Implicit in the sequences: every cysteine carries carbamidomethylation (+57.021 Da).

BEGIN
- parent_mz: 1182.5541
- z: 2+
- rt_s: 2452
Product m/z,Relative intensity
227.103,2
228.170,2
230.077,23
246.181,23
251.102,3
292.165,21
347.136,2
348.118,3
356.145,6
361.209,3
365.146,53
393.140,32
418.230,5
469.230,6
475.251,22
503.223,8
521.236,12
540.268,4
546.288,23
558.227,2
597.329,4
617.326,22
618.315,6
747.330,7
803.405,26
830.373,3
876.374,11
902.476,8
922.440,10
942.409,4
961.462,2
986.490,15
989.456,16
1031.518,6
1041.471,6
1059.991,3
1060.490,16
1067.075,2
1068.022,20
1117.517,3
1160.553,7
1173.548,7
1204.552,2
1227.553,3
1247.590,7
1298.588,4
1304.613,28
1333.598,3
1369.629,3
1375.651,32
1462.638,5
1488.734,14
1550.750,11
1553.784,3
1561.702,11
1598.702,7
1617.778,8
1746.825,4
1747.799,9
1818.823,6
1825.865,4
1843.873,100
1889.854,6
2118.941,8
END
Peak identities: y2 +VK 246.181; y3 +D 361.209; y4 +G 418.230; y5 +G 475.251; y6 +A 546.288; y7 +A 617.326; y8 +W 803.405; y9 +V 902.476; y10 +E 1031.518; y11 +E 1160.553; y12 +S 1247.590; y13 +G 1304.613; y14 +A 1375.651; y15 +I 1488.734; y16 +E 1617.778; y17 +E 1746.825; y18 +P 1843.873; y18++ 922.440; y19++ +K 986.490; y20++ +Y 1068.022; b3 +GGD 230.077; b4 +Y 393.140; b5 +K 521.236; b7 +PE 747.330; b8 +E 876.374; b9 +I 989.456; b10 +A 1060.490; b11 +G 1117.517; b12 +S 1204.552; b13 +E 1333.598; b14 +E 1462.638; b15 +V 1561.702; b17 +WA 1818.823; b18 +A 1889.854; b21 +GGD 2118.941; y2-H2O 228.170; y18-H2O 1825.865; b5-H2O 503.223; a4 365.146; a9 961.462; precursor-H2O++ 1173.548; int(PE) 227.103; int(YK) 292.165; int(PEE) 356.145; int(PEEI) 469.230; int(PEEIA) 540.268
Suggested sequence: GGDYKPEEIAGSEEVWAAGGDVK
Estimated confidence: 99%
Modified residues: none | Calculated monoisotopic mass: 2363.0917 Da | Error: +0.8 ppm | Explained intensity: 90% | Bond coverage: 19 of 22 | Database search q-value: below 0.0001 | Protein match: Bifunctional protein HldE (hldE, Q7N0C3) | Species: Photorhabdus laumondii | Observed mass: 2363.094 Da

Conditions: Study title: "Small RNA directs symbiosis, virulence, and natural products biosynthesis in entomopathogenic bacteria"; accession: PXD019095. The sample material stems from Photorhabdus laumondii. The study examines how the Hfq-dependent small RNA ArcZ controls specialized metabolite production in entomopathogenic bacteria by base-pairing with the mRNA of the repressor HexA. Label-free proteomics of bacterial cell pellets was used alongside transcriptomics to describe the regulon. The sample was digested using trypsin. MS/MS acquired on Q Exactive.